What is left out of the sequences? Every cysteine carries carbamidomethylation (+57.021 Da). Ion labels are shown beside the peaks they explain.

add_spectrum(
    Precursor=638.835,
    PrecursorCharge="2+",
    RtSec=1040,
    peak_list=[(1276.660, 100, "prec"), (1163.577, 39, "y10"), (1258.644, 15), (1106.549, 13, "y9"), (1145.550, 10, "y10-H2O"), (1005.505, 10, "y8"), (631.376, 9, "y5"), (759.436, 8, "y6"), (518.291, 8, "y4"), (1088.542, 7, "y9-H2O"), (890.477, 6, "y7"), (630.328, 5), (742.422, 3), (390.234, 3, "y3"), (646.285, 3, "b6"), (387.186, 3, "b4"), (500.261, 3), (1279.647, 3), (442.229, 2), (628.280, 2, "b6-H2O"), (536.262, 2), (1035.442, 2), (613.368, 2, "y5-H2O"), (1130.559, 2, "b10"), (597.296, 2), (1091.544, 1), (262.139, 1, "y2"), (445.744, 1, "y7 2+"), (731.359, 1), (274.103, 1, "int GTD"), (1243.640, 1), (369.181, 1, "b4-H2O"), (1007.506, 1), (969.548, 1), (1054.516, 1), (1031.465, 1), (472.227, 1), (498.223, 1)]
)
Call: LGTDMQIQKDK (very strong, 99%)
Mods: none
Elemental formula: C53H93N15O19S
Bond coverage: 10 of 10
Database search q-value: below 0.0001
Stretches of unproven order: none

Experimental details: The specimen is from Flavobacterium johnsoniae. Protease for the digest: trypsin. Data were collected on timsTOF Pro.